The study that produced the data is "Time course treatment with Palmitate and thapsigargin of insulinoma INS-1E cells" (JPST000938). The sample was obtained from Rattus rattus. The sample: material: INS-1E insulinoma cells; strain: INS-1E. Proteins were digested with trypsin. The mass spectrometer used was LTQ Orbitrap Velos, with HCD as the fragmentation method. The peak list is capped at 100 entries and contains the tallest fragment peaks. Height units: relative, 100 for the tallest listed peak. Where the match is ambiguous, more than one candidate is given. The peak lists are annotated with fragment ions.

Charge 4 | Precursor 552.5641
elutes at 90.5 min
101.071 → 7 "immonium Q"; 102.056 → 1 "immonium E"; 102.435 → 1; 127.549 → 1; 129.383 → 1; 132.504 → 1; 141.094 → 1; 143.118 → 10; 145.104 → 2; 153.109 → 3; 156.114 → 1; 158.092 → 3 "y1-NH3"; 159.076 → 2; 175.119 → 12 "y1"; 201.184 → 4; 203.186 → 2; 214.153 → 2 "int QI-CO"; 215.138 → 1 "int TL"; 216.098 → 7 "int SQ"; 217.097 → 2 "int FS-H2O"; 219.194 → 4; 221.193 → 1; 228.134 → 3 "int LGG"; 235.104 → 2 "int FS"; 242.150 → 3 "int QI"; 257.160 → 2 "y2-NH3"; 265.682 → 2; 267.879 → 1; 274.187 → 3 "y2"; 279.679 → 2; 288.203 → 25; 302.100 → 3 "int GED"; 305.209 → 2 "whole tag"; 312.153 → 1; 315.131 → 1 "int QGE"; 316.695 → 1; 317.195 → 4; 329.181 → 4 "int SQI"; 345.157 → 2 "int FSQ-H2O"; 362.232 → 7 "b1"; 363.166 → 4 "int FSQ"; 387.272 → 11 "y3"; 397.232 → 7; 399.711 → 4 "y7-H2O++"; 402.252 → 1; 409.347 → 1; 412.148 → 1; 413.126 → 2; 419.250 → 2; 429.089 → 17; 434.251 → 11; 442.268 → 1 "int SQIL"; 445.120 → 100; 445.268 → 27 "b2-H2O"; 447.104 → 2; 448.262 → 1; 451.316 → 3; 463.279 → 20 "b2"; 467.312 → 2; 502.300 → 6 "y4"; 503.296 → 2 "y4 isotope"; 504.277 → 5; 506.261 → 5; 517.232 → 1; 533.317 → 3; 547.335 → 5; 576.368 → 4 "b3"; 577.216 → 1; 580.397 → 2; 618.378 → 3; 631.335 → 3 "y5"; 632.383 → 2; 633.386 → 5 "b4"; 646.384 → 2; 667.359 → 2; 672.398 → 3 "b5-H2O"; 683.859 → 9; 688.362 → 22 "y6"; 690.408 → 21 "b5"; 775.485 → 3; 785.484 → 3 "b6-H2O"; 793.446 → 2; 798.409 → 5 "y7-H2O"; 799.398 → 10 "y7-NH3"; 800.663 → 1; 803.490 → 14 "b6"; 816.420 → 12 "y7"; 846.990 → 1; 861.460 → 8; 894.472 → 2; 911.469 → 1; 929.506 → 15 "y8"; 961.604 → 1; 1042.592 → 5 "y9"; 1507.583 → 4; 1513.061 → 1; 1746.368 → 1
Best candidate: (+304.21)-GTLGGLFSQILQGEDIVR
ID confidence: high
Other contenders: none close
PTMs: an iTRAQ 8-plex tag on the N-terminus; Molecular formula: C91[13C]7H163N26[15N]O30; Calculated mass: 2206.2264 Da; Explained intensity: 48%; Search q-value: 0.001; Source protein: Apoptosis inhibitor 5 (Api5, B1WC49); Residues: 131-148; Residues the ladder does not order: F7-Q9